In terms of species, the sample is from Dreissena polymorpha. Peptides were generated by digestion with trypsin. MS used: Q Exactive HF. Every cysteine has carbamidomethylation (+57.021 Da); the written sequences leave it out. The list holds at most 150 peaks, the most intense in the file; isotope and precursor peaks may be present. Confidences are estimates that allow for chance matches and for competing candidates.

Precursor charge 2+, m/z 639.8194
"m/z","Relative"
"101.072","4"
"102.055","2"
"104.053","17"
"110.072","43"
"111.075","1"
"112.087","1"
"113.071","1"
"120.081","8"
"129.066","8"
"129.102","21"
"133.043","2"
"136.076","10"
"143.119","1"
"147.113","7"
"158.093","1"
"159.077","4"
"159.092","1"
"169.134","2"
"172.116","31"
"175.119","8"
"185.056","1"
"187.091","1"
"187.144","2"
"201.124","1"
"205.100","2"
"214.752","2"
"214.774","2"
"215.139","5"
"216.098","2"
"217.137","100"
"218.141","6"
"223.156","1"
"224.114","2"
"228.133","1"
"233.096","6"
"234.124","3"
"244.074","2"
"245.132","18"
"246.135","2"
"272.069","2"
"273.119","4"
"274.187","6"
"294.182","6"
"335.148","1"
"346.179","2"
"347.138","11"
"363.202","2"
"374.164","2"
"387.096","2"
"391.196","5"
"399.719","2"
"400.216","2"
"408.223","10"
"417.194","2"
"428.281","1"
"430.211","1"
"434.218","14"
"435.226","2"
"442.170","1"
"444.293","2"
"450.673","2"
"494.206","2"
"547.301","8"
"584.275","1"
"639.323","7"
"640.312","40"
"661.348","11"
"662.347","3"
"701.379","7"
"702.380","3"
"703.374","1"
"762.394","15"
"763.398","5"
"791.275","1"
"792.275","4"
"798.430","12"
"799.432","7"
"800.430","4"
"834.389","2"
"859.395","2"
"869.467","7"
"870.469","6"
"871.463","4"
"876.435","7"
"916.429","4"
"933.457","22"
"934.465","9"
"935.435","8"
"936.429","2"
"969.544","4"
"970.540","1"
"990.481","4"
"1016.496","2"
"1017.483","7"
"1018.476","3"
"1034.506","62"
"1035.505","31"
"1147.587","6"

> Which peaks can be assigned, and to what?
immonium M: 104.053
immonium R-NH3: 112.087
immonium C(cam): 133.043
internal TG: 159.077
internal IT-CO: 187.144
internal IT: 215.139
internal NT: 216.098
a2: 217.137
a2 isotope: 218.141
internal NI: 228.133
b2: 245.132
b2 isotope: 246.135
internal TGN: 273.119
y2: 274.187
b3: 346.179
internal TGNT: 374.164
y3-NH3: 417.194
y7-NH3++: 430.211
y3: 434.218
y4: 547.301
y5: 661.348
y5 isotope: 662.347
y6: 762.394
y6 isotope: 763.398
y7: 876.435
y8-NH3: 916.429
y8: 933.457
y8 isotope: 934.465
y9-H2O: 1016.496
y9-NH3: 1017.483
y9: 1034.506
y9 isotope: 1035.505
y10: 1147.587

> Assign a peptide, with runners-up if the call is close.
#1 MITGNTNICRV, confident, 99%
Likely co-fragmented peptide: QCDYQNHVAPPCGLVR (3+), giving y1 175.119, y4 444.293, y6 701.379, y7 798.430, y8 869.467